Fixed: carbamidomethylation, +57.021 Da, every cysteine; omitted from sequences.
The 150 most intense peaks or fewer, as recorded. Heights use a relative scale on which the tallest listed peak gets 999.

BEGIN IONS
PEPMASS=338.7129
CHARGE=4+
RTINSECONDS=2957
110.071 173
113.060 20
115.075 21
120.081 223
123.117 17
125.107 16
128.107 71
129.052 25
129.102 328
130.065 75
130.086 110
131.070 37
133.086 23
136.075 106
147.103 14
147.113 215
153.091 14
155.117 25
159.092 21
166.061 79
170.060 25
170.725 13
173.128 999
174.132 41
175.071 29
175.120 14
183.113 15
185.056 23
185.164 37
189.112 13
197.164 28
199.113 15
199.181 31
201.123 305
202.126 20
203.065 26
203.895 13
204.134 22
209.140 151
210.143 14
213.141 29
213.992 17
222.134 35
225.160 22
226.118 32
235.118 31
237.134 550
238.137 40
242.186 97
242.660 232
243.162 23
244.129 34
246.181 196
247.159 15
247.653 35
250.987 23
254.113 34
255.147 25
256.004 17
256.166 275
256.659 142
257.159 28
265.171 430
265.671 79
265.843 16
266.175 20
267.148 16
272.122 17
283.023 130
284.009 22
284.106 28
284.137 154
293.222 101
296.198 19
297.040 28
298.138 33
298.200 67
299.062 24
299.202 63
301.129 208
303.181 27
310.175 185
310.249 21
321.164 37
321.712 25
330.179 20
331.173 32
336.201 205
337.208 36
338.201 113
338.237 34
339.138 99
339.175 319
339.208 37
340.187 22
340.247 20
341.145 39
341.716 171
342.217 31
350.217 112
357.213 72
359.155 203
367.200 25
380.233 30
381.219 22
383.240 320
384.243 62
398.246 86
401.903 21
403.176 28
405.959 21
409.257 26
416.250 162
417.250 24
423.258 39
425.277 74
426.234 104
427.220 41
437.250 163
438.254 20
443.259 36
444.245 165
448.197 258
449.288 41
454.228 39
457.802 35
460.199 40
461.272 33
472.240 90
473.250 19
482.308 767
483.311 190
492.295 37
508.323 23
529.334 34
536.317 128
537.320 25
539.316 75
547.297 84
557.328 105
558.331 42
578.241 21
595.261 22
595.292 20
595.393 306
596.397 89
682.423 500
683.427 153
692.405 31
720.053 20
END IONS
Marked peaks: y1 = 147.113, y2 = 246.181, y3 = 383.240, y4 = 482.308, y5 = 595.393, y5^2+ = 298.200, y6 = 682.423, y6^2+ = 341.716, y7^3+ = 265.843, b2 = 242.186, b3 = 357.213, b4 = 444.245, b5 = 557.328, y1-18 = 129.102, y1-17 = 130.086, b2-17 = 225.160, b4-18 = 426.234, b4-17 = 427.220, b5-18 = 539.316, a4 = 416.250, a5 = 529.334, VHV internal = 336.201, IVH internal = 350.217, SIVH internal = 437.250, IVHV internal = 449.288, Imm-H = 110.071, VHV internal isotope = 337.208, y6^2+ isotope = 342.217, y3 isotope = 384.243, a4 isotope = 417.250, SIVH internal isotope = 438.254, y4 isotope = 483.311, b5 isotope = 558.331, y5 isotope = 596.397, y6 isotope = 683.427
Peptide candidates:
1) LKDSILSIVHVK, 0.99
Mods: none
Calculated monoisotopic mass: 1350.8235 Da
Mass error: -0.7 ppm
Share of listed intensity explained: 39%
Organism: Homo sapiens

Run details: The analysed material came from Homo sapiens. Cleavage enzyme: trypsin. The spectra were recorded with HCD fragmentation.